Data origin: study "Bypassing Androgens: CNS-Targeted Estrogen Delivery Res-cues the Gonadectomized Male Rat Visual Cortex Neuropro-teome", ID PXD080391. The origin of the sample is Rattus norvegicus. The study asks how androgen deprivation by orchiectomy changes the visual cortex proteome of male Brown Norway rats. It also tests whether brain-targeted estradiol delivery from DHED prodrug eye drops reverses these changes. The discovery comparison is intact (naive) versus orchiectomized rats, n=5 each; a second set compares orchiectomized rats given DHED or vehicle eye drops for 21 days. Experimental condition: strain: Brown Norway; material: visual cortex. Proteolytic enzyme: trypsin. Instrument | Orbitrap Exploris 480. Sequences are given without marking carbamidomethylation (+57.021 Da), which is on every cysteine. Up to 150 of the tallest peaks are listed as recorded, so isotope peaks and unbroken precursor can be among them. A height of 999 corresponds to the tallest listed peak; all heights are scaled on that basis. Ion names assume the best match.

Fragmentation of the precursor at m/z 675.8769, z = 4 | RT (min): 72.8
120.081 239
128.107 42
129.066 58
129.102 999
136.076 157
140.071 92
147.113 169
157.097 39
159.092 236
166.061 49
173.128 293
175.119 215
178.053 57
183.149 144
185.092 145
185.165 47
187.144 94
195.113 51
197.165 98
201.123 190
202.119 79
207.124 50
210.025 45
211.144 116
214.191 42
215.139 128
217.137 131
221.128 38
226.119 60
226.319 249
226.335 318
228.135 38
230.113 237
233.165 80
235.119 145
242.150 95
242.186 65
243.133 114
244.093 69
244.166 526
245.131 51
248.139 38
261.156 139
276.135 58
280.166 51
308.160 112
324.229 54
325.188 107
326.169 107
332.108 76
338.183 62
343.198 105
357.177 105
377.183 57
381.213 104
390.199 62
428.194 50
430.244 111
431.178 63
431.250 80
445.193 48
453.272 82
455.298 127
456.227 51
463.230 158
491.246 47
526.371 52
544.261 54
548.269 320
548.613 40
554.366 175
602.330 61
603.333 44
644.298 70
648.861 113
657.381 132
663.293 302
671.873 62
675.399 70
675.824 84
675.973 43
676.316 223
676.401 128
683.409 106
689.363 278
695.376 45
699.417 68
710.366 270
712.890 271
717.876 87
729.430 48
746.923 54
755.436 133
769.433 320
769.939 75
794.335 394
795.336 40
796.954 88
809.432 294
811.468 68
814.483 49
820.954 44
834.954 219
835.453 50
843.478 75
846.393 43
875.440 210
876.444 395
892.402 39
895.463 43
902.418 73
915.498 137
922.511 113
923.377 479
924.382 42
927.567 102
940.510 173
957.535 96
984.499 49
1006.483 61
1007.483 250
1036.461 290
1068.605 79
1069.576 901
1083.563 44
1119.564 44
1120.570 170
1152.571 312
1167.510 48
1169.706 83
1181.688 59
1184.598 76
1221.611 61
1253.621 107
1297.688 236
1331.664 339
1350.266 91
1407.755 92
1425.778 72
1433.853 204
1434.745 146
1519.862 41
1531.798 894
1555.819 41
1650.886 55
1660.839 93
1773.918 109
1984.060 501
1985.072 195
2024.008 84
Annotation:
175.119 → y1 +R
843.478 → y7
1069.576 → y9 +PE
1184.598 → y10 +D
1297.688 → y11 +L
1434.745 → y12 +H
717.876 → y12++
1531.798 → y13 +P
1660.839 → y14 +E
1773.918 → y15 +L
1984.060 → y17 +PL
242.186 → b2 +KI
814.483 → b7
927.567 → b8 +L
699.417 → b6-H2O
214.191 → a2
324.229 → internal PLL
326.169 → internal LDP
377.183 → internal QFT
453.272 → internal PLLE
463.230 → internal PHLD
120.081 → immonium F
1985.072 → y17 isotope
Candidate peptides:
1. KIQFTVPLLEPHLDPEAAEQIRR | almost certain
Chemical formula: C122H198N34O35; Calculated monoisotopic mass: 2699.4759 Da; Precursor error: +1.0 ppm; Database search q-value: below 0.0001; Protein match: Protein phosphatase 1 regulatory subunit 1A (Ppp1r1a, P19103); Location: 9-31; Protein's organism: Rattus norvegicus; Residues whose order the peaks leave open: K1-I2, Q3-V6, P15-E16, A17-R22
Probable co-eluting peptide: KLNVVEQEKIDQLMIEMDGTENK, 4+, precursor 676.84. Ions: y1 147.113, y2 261.156, y3 390.199, b4 455.298, y4 491.246, y5 548.269, b5 554.366, y6 663.293, b6 683.409, y7 794.335, b7 811.468, y8 923.377, b8 940.510, y9 1036.461, b9 1068.605, b10 1181.688